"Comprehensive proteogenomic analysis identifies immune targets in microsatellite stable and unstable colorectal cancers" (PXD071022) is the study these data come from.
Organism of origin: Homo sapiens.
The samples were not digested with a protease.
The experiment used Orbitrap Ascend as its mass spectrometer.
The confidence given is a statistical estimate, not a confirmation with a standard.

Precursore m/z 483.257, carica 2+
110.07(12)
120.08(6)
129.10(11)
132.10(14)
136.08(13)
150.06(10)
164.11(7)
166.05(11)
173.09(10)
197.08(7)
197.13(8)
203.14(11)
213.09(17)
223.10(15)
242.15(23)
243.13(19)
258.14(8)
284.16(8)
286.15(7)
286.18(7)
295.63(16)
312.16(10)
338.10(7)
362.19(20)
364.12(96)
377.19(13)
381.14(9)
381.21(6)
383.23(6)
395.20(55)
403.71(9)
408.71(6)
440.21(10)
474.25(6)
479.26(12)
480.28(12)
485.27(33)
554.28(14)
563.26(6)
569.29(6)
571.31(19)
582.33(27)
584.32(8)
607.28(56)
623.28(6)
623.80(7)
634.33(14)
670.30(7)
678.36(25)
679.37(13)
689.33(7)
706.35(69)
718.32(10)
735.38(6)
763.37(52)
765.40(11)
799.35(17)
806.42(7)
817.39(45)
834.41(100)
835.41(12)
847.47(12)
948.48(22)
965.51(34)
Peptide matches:
* KEHPDVQL (0.99)
Modifications: none
Share of listed intensity explained: 48%
Backbone bonds with an ion: 5 of 7
Species: Homo sapiens
Order taken from the database: K1-E2, P4-D5
Interpreted peaks: {"y1": 132.10, "y5": 571.31, "b2": 258.14, "b3": 395.20, "b5": 607.28, "b6": 706.35, "b7": 834.41, "y2-18": 242.15, "y2-17": 243.13, "y5-17": 554.28, "b3-18": 377.19, "b5-17^2": 295.63, "b6-17": 689.33, "b7-17": 817.39, "b7-18^2": 408.71, "a6": 678.36, "a7": 806.42, "precursor": 965.51, "int. PDV": 312.16, "int. PDVQ": 440.21, "immonium H": 110.07}